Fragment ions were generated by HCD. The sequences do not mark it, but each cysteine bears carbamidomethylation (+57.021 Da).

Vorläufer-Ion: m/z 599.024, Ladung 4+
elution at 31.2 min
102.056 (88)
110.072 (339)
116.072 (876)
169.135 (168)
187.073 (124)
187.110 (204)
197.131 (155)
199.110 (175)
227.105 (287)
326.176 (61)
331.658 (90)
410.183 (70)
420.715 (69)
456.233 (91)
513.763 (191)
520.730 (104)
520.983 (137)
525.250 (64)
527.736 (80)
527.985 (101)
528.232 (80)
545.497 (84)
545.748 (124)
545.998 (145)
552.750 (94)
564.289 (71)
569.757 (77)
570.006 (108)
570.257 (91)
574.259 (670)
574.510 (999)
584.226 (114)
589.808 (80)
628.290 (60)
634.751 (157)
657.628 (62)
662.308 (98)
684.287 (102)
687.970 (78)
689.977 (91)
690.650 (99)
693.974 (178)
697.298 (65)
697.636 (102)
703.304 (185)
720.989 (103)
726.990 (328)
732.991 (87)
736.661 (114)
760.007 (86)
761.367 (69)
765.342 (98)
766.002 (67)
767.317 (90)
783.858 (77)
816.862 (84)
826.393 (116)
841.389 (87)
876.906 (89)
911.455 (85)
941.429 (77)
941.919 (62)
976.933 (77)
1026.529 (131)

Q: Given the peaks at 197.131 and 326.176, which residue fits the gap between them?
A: The gap amounts to 129.045; the matching residue is glutamate (E) at residue mass 129.043.

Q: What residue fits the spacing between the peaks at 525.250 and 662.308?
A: Gap of 137.058 observed, consistent with residue mass 137.059 for histidine (H).

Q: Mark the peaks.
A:
116.072 y1
187.110 y2
525.250 y5
662.308 y6
331.658 y6^2
1026.529 y10
513.763 y10^2
564.289 y11^2
841.389 y16^2
876.906 y17^2
941.429 y18^2
689.977 y20^3
732.991 y21^3
765.342 y22^3
574.259 y22^4
197.131 b2
326.176 b3
684.287 b13^2
816.862 b16^2
690.650 b20^3
760.007 b22^3
911.455 y9-H2O
456.233 y9-H2O^2
169.135 a2
410.183 int(SNHA)
102.056 immonium E
110.072 immonium H
574.510 y22^4 isotope

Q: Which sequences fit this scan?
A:
#1 VPEGEEACGEAHTPPAVHSNHAP	very strong